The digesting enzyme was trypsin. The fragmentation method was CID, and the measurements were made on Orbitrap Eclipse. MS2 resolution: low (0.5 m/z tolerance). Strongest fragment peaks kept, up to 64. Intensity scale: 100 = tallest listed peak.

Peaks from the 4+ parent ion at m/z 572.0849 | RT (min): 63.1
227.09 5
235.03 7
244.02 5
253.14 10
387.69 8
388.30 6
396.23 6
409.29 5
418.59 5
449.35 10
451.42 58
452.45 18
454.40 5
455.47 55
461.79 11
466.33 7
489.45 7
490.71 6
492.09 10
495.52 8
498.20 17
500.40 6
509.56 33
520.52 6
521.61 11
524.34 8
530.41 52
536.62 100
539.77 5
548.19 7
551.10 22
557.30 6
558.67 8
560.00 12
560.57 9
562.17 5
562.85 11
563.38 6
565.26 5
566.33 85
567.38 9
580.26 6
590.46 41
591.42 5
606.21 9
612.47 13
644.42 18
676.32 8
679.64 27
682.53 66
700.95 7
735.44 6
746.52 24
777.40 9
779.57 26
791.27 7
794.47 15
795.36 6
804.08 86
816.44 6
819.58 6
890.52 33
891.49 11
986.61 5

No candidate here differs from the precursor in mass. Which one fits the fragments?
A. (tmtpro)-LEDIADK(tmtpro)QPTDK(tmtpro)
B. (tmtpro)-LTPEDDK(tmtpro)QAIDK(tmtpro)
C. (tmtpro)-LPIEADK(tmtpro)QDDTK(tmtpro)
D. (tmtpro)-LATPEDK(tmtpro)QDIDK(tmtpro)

Selected: D, (tmtpro)-LATPEDK(tmtpro)QDIDK(tmtpro). Matched ions (b and y): 4 for A, 6 for B, 4 for C and 14 for D.

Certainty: firm
Identified fragments:
ion	m/z
y1	451.42
y1 M+1	452.45
y5^2	461.79
b6^2	466.33
b2	489.45
y2	566.33
y2 M+1	567.38
b3	590.46
b3 M+1	591.42
y3	679.64
b7^2	682.53
y7^2	735.44
b8^2	746.52
y4-NH3	777.40
y4	794.47
y4 M+1	795.36
b9^2	804.08
b5	816.44